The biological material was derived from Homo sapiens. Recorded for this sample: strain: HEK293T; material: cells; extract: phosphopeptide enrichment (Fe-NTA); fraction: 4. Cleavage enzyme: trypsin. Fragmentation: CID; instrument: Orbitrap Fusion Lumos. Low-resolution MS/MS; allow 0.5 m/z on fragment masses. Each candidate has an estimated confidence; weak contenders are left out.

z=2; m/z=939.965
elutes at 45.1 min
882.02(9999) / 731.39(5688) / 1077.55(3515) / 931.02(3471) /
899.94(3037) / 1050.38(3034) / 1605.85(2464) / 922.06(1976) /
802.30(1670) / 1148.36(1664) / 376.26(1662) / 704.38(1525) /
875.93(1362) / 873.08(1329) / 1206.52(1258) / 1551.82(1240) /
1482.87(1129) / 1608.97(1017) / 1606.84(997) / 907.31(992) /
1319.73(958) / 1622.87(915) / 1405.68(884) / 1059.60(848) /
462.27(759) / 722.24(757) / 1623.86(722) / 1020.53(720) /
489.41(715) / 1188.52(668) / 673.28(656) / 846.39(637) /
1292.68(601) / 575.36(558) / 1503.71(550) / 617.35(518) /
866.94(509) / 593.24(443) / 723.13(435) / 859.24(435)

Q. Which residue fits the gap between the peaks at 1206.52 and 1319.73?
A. The distance between the peaks is 113.21, which fits the residue mass of leucine or isoleucine (L/I), 113.08.

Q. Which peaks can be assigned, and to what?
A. y1 +K(tmt) (376.26), y2 +L (489.41), y3 +Q (617.35), y4 +N (731.39), y5 +D (846.39), y7 +SS (1020.53), y8 +G (1077.55), y9 +E (1206.52), y10 +L (1319.73), y11 +Y (1482.87), b3 +(tmt)-S(ph)YL (673.28), b4 +E (802.30), b5 +G (859.24), b8 +SSD (1148.36), b11 +NQL (1503.71), y8-H2O (1059.60), y9-H2O (1188.52), b2-H3PO4 (462.27), b3-H3PO4 (575.36), b4-H3PO4 (704.38), b8-H3PO4 (1050.38), b10-H3PO4 (1292.68), b11-H3PO4 (1405.68), parent-H2O++ (931.02)

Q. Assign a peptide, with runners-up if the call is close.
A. (tmt)-S(ph)YLEGSSDNQLK(tmt)
How sure: 99%

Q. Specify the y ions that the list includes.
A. y1, y2, y3, y4, y5, y7, y8, y9, y10 and y11.

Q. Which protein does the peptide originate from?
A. Probable ATP-dependent RNA helicase DDX20 (DDX20, Q9UHI6), residues 672 to 683.

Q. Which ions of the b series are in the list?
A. b3, b4, b5, b8 and b11.

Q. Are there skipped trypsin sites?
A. Count: 0.